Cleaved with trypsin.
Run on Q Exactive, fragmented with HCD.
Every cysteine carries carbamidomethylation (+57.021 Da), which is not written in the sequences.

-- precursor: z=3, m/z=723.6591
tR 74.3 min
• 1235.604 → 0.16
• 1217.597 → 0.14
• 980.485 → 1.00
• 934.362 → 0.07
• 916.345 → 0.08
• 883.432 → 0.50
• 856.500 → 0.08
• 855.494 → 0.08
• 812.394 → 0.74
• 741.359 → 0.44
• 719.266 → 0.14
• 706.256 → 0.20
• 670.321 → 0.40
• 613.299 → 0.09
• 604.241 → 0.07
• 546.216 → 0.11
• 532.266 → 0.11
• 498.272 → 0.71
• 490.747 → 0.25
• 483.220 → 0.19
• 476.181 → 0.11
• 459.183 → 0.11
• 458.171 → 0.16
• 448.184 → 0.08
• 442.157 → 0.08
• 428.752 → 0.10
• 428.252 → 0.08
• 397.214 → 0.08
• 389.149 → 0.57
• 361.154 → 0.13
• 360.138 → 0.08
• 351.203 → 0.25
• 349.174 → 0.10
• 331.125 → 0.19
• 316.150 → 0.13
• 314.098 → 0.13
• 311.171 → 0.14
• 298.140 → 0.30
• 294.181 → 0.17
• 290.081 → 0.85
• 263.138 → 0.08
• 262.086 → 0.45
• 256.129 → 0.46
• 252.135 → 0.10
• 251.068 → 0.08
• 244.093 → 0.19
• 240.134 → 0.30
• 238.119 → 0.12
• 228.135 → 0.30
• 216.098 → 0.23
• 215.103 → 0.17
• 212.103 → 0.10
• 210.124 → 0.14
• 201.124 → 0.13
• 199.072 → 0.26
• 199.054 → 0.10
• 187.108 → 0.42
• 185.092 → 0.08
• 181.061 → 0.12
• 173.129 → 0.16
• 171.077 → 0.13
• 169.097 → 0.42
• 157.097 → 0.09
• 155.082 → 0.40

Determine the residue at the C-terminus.
K, lysine.

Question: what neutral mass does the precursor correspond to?
Subtract 1.00728 from the m/z and multiply the result by 3: 2167.955 Da.

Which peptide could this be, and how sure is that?
* CEVSQDQSPGTPAAAGDFGFK	0.99

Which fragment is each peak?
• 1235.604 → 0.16 y13
• 1217.597 → 0.14 y13-18
• 980.485 → 1.00 y10
• 934.362 → 0.07 b8
• 916.345 → 0.08 b8-18
• 883.432 → 0.50 y9
• 856.500 → 0.08 unknown
• 855.494 → 0.08 unknown
• 812.394 → 0.74 y8
• 741.359 → 0.44 y7
• 719.266 → 0.14 b6
• 706.256 → 0.20 unknown
• 670.321 → 0.40 y6
• 613.299 → 0.09 y5
• 604.241 → 0.07 b5
• 546.216 → 0.11 unknown
• 532.266 → 0.11 y11-18^2+
• 498.272 → 0.71 y4
• 490.747 → 0.25 y10^2+
• 483.220 → 0.19 int PAAAGD
• 476.181 → 0.11 b4
• 459.183 → 0.11 int SQDQ
• 458.171 → 0.16 b4-18
• 448.184 → 0.08 a4
• 442.157 → 0.08 unknown
• 428.752 → 0.10 unknown
• 428.252 → 0.08 unknown
• 397.214 → 0.08 unknown
• 389.149 → 0.57 b3
• 361.154 → 0.13 a3
• 360.138 → 0.08 unknown
• 351.203 → 0.25 y3
• 349.174 → 0.10 unknown
• 331.125 → 0.19 int SQD
• 316.150 → 0.13 int EVS
• 314.098 → 0.13 unknown
• 311.171 → 0.14 int PAAA
• 298.140 → 0.30 int EVS-18
• 294.181 → 0.17 y2
• 290.081 → 0.85 b2
• 263.138 → 0.08 unknown
• 262.086 → 0.45 a2
• 256.129 → 0.46 int PGT
• 252.135 → 0.10 unknown
• 251.068 → 0.08 unknown
• 244.093 → 0.19 int QD
• 240.134 → 0.30 int PAA
• 238.119 → 0.12 int PGT-18
• 228.135 → 0.30 unknown
• 216.098 → 0.23 int SQ
• 215.103 → 0.17 unknown
• 212.103 → 0.10 unknown
• 210.124 → 0.14 unknown
• 201.124 → 0.13 unknown
• 199.072 → 0.26 unknown
• 199.054 → 0.10 unknown
• 187.108 → 0.42 int VS
• 185.092 → 0.08 int SP
• 181.061 → 0.12 unknown
• 173.129 → 0.16 unknown
• 171.077 → 0.13 unknown
• 169.097 → 0.42 int PA
• 157.097 → 0.09 int SP-28
• 155.082 → 0.40 int PG

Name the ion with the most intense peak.
What appears at m/z 980.485 is y10, namely the last 10 residues (PAAAGDFGFK), charge 1+.